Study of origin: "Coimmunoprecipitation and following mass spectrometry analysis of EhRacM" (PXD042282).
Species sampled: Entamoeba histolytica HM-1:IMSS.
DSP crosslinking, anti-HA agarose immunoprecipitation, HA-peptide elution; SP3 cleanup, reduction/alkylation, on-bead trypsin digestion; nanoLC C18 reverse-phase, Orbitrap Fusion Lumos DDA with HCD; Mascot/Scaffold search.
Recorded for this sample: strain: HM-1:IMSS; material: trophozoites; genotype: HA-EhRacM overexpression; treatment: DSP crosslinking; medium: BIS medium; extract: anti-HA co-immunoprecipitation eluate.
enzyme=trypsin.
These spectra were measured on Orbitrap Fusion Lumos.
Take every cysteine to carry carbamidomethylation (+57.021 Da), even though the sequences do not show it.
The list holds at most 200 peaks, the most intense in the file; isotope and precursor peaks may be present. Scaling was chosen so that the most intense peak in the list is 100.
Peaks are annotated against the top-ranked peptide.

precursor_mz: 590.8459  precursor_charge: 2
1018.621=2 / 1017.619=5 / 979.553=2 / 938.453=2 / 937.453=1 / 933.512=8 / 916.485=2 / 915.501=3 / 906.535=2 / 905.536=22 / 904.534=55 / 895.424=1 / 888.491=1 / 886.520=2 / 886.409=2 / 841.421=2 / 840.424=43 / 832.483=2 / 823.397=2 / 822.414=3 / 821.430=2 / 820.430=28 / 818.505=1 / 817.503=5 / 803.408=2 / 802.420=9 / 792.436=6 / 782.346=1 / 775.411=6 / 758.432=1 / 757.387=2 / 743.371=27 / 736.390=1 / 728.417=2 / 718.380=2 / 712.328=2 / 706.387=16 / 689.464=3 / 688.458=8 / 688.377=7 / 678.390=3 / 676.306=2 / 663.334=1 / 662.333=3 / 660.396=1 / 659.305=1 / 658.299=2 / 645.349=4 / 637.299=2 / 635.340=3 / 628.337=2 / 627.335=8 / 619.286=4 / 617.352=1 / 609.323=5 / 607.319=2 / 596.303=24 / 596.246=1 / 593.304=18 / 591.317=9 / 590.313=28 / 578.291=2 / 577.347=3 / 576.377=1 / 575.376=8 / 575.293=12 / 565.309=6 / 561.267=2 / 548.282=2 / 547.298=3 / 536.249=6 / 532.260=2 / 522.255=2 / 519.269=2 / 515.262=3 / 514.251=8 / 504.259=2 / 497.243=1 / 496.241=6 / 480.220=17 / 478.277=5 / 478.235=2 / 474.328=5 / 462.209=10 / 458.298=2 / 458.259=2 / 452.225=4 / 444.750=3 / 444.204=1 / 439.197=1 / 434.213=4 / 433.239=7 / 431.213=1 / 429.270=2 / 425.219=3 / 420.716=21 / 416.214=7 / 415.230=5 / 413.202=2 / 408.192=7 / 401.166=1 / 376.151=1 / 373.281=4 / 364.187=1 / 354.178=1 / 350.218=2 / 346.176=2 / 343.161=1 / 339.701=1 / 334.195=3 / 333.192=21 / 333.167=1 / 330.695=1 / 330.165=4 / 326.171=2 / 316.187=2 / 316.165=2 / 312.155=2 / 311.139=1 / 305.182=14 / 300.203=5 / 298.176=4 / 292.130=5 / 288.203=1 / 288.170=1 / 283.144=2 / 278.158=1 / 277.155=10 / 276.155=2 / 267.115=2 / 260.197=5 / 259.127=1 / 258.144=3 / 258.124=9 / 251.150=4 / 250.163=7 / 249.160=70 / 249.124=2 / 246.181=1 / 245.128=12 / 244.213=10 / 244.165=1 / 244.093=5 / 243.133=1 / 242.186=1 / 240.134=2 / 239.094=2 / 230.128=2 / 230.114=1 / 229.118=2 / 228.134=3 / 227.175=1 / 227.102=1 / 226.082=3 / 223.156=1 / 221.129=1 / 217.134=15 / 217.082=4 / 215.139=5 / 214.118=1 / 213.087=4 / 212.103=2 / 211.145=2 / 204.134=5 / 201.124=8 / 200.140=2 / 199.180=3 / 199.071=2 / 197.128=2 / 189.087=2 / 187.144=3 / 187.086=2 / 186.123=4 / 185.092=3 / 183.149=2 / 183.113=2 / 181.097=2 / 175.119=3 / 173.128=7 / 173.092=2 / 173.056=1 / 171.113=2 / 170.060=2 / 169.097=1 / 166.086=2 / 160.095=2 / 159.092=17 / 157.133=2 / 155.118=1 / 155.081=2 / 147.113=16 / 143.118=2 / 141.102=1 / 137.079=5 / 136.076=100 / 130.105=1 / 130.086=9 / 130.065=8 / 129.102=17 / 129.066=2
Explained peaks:
- y1-H2O, 129.10
- y1-NH3, 130.09
- y1-H2O isotope, 130.11
- Imm-Y, 136.08
- Imm-Y isotope, 137.08
- y1, 147.11
- y2-H2O, 242.19
- a2, 249.16
- a2 isotope, 250.16
- y2, 260.20
- b2, 277.16
- b2 isotope, 278.16
- internal ITT-H2O, 298.18
- internal ISE-H2O, 312.16
- internal ITT, 316.19
- internal ISE, 330.17
- b3-H2O, 346.18
- b3, 364.19
- y3, 373.28
- internal ITTL, 429.27
- internal SEIT, 431.21
- y4, 474.33
- y5, 575.38
- y5 isotope, 576.38
- y6, 688.46
- y6 isotope, 689.46
- y7, 817.50
- y7 isotope, 818.51
- y8-H2O, 886.52
- y8, 904.53
- y8 isotope, 905.54
- y8 2nd isotope, 906.54
- y9, 1017.62
- y9 isotope, 1018.62
Best hit: YISEITTLLK, probability 99%
PTMs: none
Precursor mass error: +1.8 ppm
Intensity explained: 34%
Cleavages seen: 9 of 9
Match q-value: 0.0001
From protein: Guanine nucleotide exchange factor (EHI_072110, C4M614)
Residues: 475-484
Taxon: Entamoeba histolytica
Precursor neutral mass: 1179.677 Da
Residues the ladder does not order: none
Likely also present: ENVHLLNLPFYQTGK (3+), giving y2 204.13, b2 244.09, y3 305.18, b3 343.16, y4 433.24, b4 480.22, b5 593.30, y5 596.30, b6 706.39, y6 743.37, b7 820.43, y7 840.42, b8 933.51